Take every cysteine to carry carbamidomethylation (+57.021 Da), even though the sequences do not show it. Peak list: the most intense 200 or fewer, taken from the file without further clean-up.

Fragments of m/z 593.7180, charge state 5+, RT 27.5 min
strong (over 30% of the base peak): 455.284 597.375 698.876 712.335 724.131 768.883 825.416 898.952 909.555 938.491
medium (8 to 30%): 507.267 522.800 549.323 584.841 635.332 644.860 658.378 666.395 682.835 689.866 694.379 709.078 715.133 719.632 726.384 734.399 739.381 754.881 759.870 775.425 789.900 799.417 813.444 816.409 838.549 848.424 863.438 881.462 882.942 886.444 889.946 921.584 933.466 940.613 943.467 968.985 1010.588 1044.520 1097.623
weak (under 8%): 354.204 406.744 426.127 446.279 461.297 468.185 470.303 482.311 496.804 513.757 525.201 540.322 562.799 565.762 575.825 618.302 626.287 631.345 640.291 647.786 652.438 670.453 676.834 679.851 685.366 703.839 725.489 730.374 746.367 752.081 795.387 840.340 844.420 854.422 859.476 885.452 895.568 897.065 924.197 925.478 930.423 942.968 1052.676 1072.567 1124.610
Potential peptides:
  ATSEHNAEGQLRELLFASTPSKPQKPK [90%]
Mods: none
Precursor error: +2.4 ppm
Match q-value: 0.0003
Measured neutral mass: 2963.554 Da
Order not shown by the fragments: A1-E4, H5-A7, G9-E13, P20-K22, P23-K27
Labelled peaks: 446.279 y8-H2O^2 | 455.284 y8^2 | 468.185 internal SEHN | 482.311 y4-H2O | 496.804 y9-H2O^2 | 540.322 y10-H2O^2 | 549.323 y10^2 | 575.825 y11-H2O^2 | 584.841 y11^2 | 597.375 y5 | 658.378 y12^2 | 666.395 internal PSKPQK | 709.078 y19^3 | 712.335 b13^2 | 752.081 y20^3 | 759.870 b14-H2O^2 | 768.883 b14^2 | 816.409 b15-H2O^2 | 825.416 b15^2 | 840.340 b8 | 859.476 y23^3 | 889.946 b16-H2O^2 | 898.952 b16^2 | 909.555 y8 | 925.478 b17-H2O^2 | 968.985 b18-H2O^2 | 1010.588 y9 | 1097.623 y10

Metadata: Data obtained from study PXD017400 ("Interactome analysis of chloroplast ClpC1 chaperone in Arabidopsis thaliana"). Organism: Arabidopsis thaliana. Experimental condition: material: rosette leaf, StrepTactin affinity eluate. The proteins had been digested by trypsin. Acquired on Q Exactive.